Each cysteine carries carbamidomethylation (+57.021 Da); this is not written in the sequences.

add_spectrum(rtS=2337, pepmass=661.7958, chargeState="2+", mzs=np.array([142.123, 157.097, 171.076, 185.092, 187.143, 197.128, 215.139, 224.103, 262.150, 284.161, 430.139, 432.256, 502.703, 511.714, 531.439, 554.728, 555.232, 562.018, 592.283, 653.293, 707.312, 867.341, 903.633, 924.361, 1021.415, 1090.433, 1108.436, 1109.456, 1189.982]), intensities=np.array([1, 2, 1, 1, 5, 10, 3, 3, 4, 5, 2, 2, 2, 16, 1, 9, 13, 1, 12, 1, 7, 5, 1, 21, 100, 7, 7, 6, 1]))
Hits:
1) LTSPGCDCGISR	very strong, 99%
PTMs: only the fixed ones
Theoretical neutral mass: 1321.5755 Da
Error: +1.2 ppm
Matched intensity: 81%
Backbone bonds with an ion: 8 of 11
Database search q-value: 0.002
Taxon: Drosophila melanogaster
Measured neutral mass: 1321.577 Da
Order not fixed by the main ion series: L1-T2, G9-I10, S11-R12
Peak labels:
1021.415  y9
924.361  y8
592.283  y5
197.128  b2-H2O
554.728  y10²⁺
1090.433  y10-H2O
1108.436  y10
707.312  y6
284.161  b3-H2O
187.143  a2
867.341  y7
262.150  y2
215.139  b2
157.097  int(SP-CO)
432.256  y4
430.139  int(PGCD)
502.703  y9-NH3²⁺
185.092  int(SP)

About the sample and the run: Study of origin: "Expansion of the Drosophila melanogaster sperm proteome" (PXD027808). Species: Drosophila melanogaster. Recorded for this sample: strain: w1118; material: sperm from seminal vesicles; time: 7 days old; medium: cornmeal medium. Enzyme: trypsin. Instrument = Q Exactive.